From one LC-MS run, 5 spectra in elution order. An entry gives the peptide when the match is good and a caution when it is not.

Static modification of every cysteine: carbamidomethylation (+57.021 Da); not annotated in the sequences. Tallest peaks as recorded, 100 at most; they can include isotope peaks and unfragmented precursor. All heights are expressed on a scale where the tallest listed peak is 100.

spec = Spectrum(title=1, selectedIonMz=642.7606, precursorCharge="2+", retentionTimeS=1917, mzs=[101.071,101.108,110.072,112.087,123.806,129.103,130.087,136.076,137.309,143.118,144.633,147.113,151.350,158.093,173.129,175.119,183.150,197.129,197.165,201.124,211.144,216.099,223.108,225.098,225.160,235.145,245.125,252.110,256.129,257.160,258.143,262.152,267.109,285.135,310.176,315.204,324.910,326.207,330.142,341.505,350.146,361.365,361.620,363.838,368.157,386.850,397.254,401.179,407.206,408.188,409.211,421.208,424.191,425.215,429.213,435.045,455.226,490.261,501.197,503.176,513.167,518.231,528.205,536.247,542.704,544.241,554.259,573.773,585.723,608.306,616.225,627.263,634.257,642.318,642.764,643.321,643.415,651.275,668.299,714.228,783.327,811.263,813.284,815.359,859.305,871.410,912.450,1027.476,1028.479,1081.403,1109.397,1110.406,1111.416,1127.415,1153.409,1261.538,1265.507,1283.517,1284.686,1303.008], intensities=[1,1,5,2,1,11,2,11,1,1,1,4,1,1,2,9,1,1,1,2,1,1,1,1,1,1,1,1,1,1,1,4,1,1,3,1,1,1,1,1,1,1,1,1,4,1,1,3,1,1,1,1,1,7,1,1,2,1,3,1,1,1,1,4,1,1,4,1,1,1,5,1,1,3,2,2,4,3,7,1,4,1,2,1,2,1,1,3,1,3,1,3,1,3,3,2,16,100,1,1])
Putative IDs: not identified

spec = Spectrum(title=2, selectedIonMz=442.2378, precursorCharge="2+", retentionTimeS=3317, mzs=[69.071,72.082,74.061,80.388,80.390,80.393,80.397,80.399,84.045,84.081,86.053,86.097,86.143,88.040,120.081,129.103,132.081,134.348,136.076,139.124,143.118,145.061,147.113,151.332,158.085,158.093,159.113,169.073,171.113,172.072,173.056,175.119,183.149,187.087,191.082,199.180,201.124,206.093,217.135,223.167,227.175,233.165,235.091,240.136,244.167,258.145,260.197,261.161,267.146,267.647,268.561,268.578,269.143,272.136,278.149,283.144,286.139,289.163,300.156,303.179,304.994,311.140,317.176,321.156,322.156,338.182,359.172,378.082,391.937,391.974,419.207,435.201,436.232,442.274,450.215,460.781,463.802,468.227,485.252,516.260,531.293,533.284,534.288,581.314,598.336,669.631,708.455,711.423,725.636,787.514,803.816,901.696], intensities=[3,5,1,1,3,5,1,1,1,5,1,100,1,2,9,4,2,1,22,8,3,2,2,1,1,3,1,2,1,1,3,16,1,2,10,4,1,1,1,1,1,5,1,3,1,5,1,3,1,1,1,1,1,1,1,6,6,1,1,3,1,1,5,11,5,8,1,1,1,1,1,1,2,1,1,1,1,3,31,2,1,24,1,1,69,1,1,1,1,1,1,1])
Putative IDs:
- DGILFYR, probable, 90%
Modifications: none
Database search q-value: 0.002
Fragment annotation: immonium L/I 86.097, a(1) 88.040, immonium F 120.081, immonium Y 136.076, internal GI-CO 143.118, a(2) 145.061, y(1)-NH3 158.093, internal GI 171.113, b(2) 173.056, y(1) 175.119, internal IL-CO 199.180, internal IL 227.175, internal LF-CO 233.165, a(3) 258.145, internal LF 261.161, internal FY-CO 283.144, b(3) 286.139, internal FY 311.140, y(2)-NH3 321.156, y(2) 338.182, y(3)-NH3 468.227, y(3) 485.252, y(4)-NH3 581.314, y(4) 598.336, y(5) 711.423

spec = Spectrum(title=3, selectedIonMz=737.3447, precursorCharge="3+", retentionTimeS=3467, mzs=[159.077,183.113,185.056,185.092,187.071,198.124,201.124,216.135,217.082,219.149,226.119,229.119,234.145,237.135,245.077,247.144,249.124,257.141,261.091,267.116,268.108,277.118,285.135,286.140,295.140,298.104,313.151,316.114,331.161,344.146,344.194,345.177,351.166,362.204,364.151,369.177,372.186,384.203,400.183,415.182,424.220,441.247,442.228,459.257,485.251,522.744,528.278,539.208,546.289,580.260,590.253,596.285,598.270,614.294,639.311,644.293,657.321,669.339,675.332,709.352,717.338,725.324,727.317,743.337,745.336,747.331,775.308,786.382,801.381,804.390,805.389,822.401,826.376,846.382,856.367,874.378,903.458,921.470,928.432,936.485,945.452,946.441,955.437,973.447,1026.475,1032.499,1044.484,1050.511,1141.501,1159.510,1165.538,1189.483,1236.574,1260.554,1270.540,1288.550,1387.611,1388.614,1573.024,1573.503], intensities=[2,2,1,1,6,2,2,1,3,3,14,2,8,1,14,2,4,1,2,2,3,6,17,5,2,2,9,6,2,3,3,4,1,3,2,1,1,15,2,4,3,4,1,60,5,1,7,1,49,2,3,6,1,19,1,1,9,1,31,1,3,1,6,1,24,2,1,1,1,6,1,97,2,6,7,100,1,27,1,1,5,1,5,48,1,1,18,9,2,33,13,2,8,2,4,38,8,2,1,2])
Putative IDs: no reliable match

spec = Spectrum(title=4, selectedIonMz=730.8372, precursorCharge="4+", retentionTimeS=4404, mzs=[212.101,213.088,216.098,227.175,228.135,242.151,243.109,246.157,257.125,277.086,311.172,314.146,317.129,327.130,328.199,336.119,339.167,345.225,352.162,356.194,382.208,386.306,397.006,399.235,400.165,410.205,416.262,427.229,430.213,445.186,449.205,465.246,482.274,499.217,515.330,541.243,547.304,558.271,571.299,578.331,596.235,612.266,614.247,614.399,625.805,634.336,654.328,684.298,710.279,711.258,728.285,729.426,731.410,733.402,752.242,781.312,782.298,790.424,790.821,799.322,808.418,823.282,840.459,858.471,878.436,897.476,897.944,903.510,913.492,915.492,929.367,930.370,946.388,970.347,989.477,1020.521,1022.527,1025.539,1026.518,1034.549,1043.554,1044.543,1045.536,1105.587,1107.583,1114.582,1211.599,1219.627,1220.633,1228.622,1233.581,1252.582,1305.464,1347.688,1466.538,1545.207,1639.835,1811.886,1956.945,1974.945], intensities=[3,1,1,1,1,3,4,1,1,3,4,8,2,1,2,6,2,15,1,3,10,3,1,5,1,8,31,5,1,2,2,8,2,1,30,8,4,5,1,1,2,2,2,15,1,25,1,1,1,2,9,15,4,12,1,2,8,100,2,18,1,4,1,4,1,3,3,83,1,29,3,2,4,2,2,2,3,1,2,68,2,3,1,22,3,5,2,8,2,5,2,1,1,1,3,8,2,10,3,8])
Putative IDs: unidentified
Several fragments fit a peptide of similar m/z: LGANAMLGVSMAVAR/2 at m/z 730.89, with b(3) 242.151, y(2) 246.157, y(3) 345.225, b(4) 356.194, y(4) 416.262, b(5) 427.229, y(5) 547.304, b(6) 558.271, y(6) 634.336, y(7) 733.402, y(8) 790.424, y(9) 903.510, y(10) 1034.549, y(11) 1105.587, y(12) 1219.627, y(14) 1347.688

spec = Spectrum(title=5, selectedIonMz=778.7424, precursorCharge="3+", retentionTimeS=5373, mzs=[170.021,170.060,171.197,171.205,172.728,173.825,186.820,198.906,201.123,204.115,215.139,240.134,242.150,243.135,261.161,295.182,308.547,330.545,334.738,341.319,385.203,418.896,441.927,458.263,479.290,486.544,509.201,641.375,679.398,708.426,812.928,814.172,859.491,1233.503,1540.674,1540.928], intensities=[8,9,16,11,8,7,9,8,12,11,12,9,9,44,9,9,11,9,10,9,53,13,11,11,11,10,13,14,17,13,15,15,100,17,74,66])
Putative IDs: none found

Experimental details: Recorded for this sample: organism: Treponema phagedenis; material: cell pellet. Proteins were digested with trypsin. The data come from Q Exactive.